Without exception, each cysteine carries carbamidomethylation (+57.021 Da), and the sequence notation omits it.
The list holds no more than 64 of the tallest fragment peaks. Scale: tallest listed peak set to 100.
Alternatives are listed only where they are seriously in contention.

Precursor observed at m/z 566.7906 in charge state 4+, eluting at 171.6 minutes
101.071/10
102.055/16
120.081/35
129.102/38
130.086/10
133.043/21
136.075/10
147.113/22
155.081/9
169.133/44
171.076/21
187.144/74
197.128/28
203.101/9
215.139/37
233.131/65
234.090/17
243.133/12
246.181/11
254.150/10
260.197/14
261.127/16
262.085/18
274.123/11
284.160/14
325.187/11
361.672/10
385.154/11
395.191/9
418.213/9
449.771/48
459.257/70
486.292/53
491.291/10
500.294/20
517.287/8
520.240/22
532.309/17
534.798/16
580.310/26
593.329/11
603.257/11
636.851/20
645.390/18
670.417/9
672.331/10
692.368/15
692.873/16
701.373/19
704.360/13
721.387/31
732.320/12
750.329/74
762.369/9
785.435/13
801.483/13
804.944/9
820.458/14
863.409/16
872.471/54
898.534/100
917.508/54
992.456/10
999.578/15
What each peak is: 101.071 -> immonium Q, 102.055 -> immonium E, 120.081 -> immonium F, 129.102 -> y1-18, 130.086 -> y1-17, 133.043 -> immonium C(cam), 147.113 -> y1, 203.101 -> a2, 254.150 -> int(PGV), 449.771 -> y8(2+), 491.291 -> y9-18(2+), 500.294 -> y9(2+), 520.240 -> int(KEDF), 532.309 -> y4, 580.310 -> y10(2+), 603.257 -> b5, 636.851 -> y11(2+), 645.390 -> y5, 692.368 -> y12-18(2+), 692.873 -> y12-18(2+) isotope, 701.373 -> y12(2+), 732.320 -> b6-18, 750.329 -> b6, 801.483 -> y7, 863.409 -> b7, 898.534 -> y8, 992.456 -> b8, 999.578 -> y9
Shortlist:
1) TEKEDFIELCTPGVIKQEK (99%)
Modified residues: only the fixed ones
Calculated monoisotopic mass: 2263.1406 Da
Precursor error: -3.2 ppm
Cleavages seen: 11 of 18
Protein: Glucocorticoid receptor (NR3C1, P04150)
Protein positions: 278-296
Taxon: Homo sapiens

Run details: Sample: Homo sapiens. Digestion: trypsin. Fragmentation | HCD.